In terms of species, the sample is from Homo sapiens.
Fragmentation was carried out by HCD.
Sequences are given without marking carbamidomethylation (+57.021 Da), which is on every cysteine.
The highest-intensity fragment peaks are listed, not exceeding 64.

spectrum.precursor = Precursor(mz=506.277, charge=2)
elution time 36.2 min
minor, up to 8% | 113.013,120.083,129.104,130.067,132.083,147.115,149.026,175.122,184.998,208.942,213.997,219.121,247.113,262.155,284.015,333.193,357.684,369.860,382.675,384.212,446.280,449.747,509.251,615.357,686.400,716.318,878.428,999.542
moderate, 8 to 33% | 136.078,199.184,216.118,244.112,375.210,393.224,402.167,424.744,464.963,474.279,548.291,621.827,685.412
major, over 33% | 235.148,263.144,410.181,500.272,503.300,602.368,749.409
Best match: DFFVKIDK [outside chance]
Peak labels: 120.08 immonium F; 147.12 y1